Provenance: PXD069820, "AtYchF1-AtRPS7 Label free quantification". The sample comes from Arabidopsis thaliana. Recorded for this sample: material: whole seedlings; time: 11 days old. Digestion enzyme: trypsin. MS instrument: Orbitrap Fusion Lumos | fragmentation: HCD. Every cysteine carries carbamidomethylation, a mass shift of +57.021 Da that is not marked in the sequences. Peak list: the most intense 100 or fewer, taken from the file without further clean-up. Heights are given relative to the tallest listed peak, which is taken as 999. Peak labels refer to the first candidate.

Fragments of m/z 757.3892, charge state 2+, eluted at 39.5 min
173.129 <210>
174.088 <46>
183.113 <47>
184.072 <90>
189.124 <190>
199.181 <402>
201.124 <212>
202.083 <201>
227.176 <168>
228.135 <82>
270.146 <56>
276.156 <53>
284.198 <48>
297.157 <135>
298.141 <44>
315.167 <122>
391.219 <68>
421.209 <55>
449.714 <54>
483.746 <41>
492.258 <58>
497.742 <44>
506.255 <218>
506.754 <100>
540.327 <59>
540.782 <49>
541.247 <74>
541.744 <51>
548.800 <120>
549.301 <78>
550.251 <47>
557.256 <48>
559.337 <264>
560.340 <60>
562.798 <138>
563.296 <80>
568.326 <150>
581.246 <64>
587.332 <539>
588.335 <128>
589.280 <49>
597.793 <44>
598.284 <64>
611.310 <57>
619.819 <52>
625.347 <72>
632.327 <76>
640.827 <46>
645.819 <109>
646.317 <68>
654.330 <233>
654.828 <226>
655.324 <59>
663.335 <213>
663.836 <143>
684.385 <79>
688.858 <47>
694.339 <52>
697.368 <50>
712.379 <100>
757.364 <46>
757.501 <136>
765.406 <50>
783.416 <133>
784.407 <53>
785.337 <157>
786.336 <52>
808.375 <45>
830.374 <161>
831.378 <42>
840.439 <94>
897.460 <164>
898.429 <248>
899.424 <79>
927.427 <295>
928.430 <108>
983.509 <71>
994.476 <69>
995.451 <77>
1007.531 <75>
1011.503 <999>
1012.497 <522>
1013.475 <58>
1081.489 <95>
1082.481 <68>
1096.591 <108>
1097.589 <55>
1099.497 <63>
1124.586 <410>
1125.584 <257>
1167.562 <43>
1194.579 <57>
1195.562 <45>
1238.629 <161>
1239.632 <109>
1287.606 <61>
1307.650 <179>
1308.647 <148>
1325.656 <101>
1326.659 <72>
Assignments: 189.12 -> y2, 276.16 -> y3, 1287.61 -> y14, 227.18 -> b2, 284.20 -> b3, 568.33 -> b5, 625.35 -> b6, 712.38 -> b7, 783.42 -> b8, 840.44 -> b9, 897.46 -> b10, 1011.50 -> b11, 506.26 -> b11++, 1124.59 -> b12, 562.80 -> b12++, 1238.63 -> b13, 619.82 -> b13++, 1325.66 -> b14, 663.34 -> b14++, 765.41 -> b8-H2O, 994.48 -> b11-NH3, 497.74 -> b11-NH3++, 611.31 -> b13-NH3++, 1307.65 -> b14-H2O, 654.33 -> b14-H2O++, 199.18 -> a2, 540.33 -> a5, 684.39 -> a7, 983.51 -> a11, 1096.59 -> a12, 173.13 -> internal SL-CO, 174.09 -> internal NS-CO, 183.11 -> internal SL-H2O, 184.07 -> internal NS-H2O, 201.12 -> internal SL, 202.08 -> internal NS, 228.14 -> internal NL, 297.16 -> internal LNS-H2O, 315.17 -> internal LNS, 506.75 -> b11++ isotope, 563.30 -> b12++ isotope, 654.83 -> b14-H2O++ isotope, 655.32 -> b14-H2O++ 2nd isotope, 663.84 -> b14++ isotope, 1012.50 -> b11 isotope, 1097.59 -> a12 isotope, 1125.58 -> b12 isotope, 1239.63 -> b13 isotope, 1308.65 -> b14-H2O isotope, 1326.66 -> b14 isotope
Peptide matches: {"IIGFHGSAGGNLNSLG": 0.99}
Mods: none
Calculated mass: 1512.7685 Da
Precursor error: -3.1 ppm
Explained intensity: 63%
Bonds covered: 12 of 15
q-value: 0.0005